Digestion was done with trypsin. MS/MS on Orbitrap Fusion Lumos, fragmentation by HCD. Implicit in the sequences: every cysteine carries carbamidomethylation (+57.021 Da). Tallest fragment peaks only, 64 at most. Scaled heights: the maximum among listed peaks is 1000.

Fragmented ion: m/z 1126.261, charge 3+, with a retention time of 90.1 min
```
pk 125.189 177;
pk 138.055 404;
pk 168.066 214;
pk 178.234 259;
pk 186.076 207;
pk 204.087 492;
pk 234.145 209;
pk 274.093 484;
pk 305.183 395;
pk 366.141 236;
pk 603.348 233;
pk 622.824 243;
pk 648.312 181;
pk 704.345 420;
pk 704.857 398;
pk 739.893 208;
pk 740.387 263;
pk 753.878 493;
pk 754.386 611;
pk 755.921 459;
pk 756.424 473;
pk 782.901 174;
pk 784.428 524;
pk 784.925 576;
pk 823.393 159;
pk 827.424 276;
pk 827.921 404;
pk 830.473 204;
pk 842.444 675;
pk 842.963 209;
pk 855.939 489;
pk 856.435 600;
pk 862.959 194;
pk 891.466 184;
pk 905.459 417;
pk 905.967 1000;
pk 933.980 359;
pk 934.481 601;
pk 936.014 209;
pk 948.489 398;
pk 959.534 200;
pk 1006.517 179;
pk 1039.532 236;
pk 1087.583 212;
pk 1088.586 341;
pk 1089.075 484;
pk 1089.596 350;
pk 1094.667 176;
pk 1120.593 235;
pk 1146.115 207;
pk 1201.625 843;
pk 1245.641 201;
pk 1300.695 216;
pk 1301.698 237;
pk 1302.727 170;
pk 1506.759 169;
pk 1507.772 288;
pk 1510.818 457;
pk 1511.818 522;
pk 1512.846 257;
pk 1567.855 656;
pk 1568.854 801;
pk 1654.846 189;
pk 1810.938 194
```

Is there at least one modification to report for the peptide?
Modifications to report: none.

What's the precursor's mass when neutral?
3375.761 Da, which is the difference m/z − 1.00728 multiplied by 3.

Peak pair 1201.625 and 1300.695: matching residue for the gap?
The peaks are 99.070 apart, matching valine (V) with residue mass 99.068.

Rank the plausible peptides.
1. KNPREDYLDIYVFGVGPLVNQENINALASK	confident, 99%

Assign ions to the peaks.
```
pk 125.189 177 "n/a";
pk 138.055 404 "n/a";
pk 168.066 214 "n/a";
pk 178.234 259 "n/a";
pk 186.076 207 "n/a";
pk 204.087 492 "n/a";
pk 234.145 209 "y2";
pk 274.093 484 "n/a";
pk 305.183 395 "y3";
pk 366.141 236 "n/a";
pk 603.348 233 "y6";
pk 622.824 243 "b10^2+";
pk 648.312 181 "n/a";
pk 704.345 420 "b11^2+";
pk 704.857 398 "n/a";
pk 739.893 208 "n/a";
pk 740.387 263 "b6";
pk 753.878 493 "b12^2+";
pk 754.386 611 "b12^2+ M+1";
pk 755.921 459 "y14^2+";
pk 756.424 473 "y14^2+ M+1";
pk 782.901 174 "n/a";
pk 784.428 524 "y15^2+";
pk 784.925 576 "y15^2+ M+1";
pk 823.393 159 "n/a";
pk 827.424 276 "b13^2+";
pk 827.921 404 "b13^2+ M+1";
pk 830.473 204 "y8";
pk 842.444 675 "n/a";
pk 842.963 209 "n/a";
pk 855.939 489 "b14^2+";
pk 856.435 600 "b14^2+ M+1";
pk 862.959 194 "n/a";
pk 891.466 184 "n/a";
pk 905.459 417 "b15^2+";
pk 905.967 1000 "n/a";
pk 933.980 359 "b16^2+";
pk 934.481 601 "b16^2+ M+1";
pk 936.014 209 "y18^2+";
pk 948.489 398 "n/a";
pk 959.534 200 "y9";
pk 1006.517 179 "n/a";
pk 1039.532 236 "n/a";
pk 1087.583 212 "y10";
pk 1088.586 341 "b19^2+";
pk 1089.075 484 "n/a";
pk 1089.596 350 "n/a";
pk 1094.667 176 "n/a";
pk 1120.593 235 "precursor-17^3+";
pk 1146.115 207 "n/a";
pk 1201.625 843 "y11";
pk 1245.641 201 "n/a";
pk 1300.695 216 "y12";
pk 1301.698 237 "y12 M+1";
pk 1302.727 170 "n/a";
pk 1506.759 169 "b12";
pk 1507.772 288 "b12 M+1";
pk 1510.818 457 "y14";
pk 1511.818 522 "y14 M+1";
pk 1512.846 257 "n/a";
pk 1567.855 656 "y15";
pk 1568.854 801 "y15 M+1";
pk 1654.846 189 "n/a";
pk 1810.938 194 "n/a"
```

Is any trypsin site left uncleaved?
2 found, after K1 and R4.

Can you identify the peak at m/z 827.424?
Ion: b13^2+. m/z: 827.424. Corresponds to the first 13 residues (KNPREDYLDIYVF), charge 2+.

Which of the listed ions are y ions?
y2, y3, y6, y8, y9, y10, y11, y12, y14, y15 and y18.